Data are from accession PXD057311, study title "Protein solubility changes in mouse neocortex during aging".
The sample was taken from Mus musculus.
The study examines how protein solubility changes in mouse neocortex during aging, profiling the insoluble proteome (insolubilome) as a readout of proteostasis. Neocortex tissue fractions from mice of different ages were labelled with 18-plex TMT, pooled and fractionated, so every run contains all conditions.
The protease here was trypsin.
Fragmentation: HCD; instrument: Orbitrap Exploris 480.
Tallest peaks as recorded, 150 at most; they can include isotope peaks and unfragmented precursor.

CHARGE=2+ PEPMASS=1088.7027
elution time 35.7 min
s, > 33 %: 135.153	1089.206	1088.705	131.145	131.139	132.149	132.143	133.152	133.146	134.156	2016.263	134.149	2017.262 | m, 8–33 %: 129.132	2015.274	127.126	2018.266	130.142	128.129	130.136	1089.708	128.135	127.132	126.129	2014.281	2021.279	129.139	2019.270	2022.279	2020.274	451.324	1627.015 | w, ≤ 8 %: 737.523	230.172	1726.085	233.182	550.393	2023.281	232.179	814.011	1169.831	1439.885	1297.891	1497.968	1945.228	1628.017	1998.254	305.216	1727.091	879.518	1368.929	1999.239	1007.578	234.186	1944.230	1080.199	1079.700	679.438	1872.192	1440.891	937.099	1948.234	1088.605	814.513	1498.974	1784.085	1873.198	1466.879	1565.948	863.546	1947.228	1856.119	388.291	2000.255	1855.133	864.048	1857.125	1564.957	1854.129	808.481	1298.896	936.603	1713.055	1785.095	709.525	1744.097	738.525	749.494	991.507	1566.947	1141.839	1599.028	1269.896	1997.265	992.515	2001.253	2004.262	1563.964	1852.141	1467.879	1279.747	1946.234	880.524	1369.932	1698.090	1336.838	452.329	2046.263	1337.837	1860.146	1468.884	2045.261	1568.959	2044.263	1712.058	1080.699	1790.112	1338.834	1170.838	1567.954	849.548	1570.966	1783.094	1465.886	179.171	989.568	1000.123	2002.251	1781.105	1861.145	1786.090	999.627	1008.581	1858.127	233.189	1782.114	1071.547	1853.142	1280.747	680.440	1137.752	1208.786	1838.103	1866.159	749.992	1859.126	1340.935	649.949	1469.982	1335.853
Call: (tmtpro)-K(tmtpro)K(tmtpro)QAEEVK(tmtpro) (99%)
Theoretical neutral mass: 2175.3733 Da; Mass error: +8.0 ppm; Explained intensity: 75%; Backbone bonds with an ion: 7 of 7; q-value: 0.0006; Protein match: EF-hand domain-containing protein D2 (Efhd2, Q9D8Y0); Location: 219-226; Order taken from the database: none
Fragment matches: 126.129 (reporter ion); 127.126 (reporter ion); 127.132 (reporter ion); 128.129 (reporter ion); 128.135 (reporter ion); 129.132 (reporter ion); 129.139 (reporter ion); 130.136 (reporter ion); 130.142 (reporter ion); 131.139 (reporter ion); 131.145 (reporter ion); 132.143 (reporter ion); 132.149 (reporter ion); 133.146 (reporter ion); 133.152 (reporter ion); 134.149 (reporter ion); 134.156 (reporter ion); 135.153 (reporter ion); 305.216 (whole tag); 451.324 (y1); 452.329 (y1+i); 550.393 (y2); 679.438 (y3); 680.440 (y3+i); 709.525 (a1); 737.523 (b1); 738.525 (b1+i); 749.494 (b5^2); 749.992 (b5^2+i); 808.481 (y4); 814.011 (b6^2); 814.513 (b6^2+i); 863.546 (b7^2); 864.048 (b7^2+i); 879.518 (y5); 880.524 (y5+i); 989.568 (y6-H2O); 1007.578 (y6); 1008.581 (y6+i); 1079.700 (precursor-H2O^2); 1080.199 (precursor-H2O^2+i); 1080.699 (precursor-H2O^2+2i); 1088.705 (precursor^2); 1089.206 (precursor^2+i); 1089.708 (precursor^2+2i); 1141.839 (a2); 1169.831 (b2); 1170.838 (b2+i); 1269.896 (a3); 1297.891 (b3); 1298.896 (b3+i); 1340.935 (a4); 1368.929 (b4); 1369.932 (b4+i); 1439.885 (y7); 1440.891 (y7+i); 1469.982 (a5); 1497.968 (b5); 1498.974 (b5+i); 1599.028 (a6); 1627.015 (b6); 1628.017 (b6+i); 1698.090 (a7); 1726.085 (b7); 1727.091 (b7+i)